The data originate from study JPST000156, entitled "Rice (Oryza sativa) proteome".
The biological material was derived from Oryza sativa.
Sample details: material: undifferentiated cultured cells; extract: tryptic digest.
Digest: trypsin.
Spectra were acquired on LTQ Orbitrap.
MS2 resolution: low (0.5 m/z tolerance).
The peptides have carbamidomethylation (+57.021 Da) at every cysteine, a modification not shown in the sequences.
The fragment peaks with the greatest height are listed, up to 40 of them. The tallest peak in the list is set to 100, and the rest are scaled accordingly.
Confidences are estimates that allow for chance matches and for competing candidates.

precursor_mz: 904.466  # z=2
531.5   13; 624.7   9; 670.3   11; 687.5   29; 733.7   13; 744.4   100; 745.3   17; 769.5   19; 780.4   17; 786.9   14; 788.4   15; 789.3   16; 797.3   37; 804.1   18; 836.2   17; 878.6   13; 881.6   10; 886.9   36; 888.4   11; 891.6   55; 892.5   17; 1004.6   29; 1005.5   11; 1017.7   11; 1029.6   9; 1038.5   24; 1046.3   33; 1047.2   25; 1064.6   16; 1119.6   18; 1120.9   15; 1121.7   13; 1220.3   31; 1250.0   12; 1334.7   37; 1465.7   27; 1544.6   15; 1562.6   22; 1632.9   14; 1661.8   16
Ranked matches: {"LTQMNTDLFGGVDAVVK": "99%"}
Modified residues: none
Formula: C79H130N20O26S
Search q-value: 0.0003
Marked peaks: y5 531.5; y7-NH3 670.3; y7 687.5; y14²⁺ 733.7; y8 744.4; y8 M+1 745.3; y15²⁺ 797.3; b7 804.1; y9 891.6; y9 M+1 892.5; y10 1004.6; y10 M+1 1005.5; b9 1064.6; y11 1119.6; y12 1220.3; y13 1334.7; y14 1465.7; b15 1562.6; b16 1661.8